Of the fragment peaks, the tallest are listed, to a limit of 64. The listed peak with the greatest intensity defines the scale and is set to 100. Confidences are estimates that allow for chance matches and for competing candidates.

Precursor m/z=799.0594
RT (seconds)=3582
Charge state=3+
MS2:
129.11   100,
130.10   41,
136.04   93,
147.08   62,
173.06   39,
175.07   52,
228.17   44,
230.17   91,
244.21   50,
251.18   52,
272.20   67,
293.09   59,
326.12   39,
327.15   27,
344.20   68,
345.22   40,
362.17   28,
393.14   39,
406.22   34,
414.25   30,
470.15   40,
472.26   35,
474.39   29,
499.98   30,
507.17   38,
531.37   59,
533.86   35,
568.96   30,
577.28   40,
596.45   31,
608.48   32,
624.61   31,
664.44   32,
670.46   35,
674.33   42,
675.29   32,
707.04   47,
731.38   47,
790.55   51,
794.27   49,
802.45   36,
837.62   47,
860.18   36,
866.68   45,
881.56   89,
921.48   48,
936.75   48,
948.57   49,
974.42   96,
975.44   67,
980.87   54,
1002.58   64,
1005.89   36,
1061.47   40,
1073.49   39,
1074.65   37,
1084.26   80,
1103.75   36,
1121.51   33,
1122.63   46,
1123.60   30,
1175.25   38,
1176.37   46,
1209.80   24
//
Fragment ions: y1 +K 147.08, y5 577.28, y6 +S 664.44, y8 +QE 921.48, y10 +TV 1121.51, b2 +KV 228.17, b4 +EG 414.25, b10 1061.47, b10^2+ 531.37, b16^2+ 866.68, y1-H2O 129.11
Possible peptides:
- KVEGGEINCMNVTVQESPFVSK (fairly confident, 90%)
Calculated mass: 2394.1559 Da; Precursor mass error: +0.2 ppm; Bond coverage: 8 of 21; Source protein: inorganic diphosphatase (XELAEV_18034852mg, A0A974CEN2); Protein positions: 235-256; Protein's organism: Xenopus laevis

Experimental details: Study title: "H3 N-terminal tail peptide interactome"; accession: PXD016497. Organism of origin: Xenopus laevis. Digest: trypsin. The measurements used Orbitrap Fusion as the mass spectrometer and HCD for fragmentation. Fragment m/z values are accurate only to about 0.5.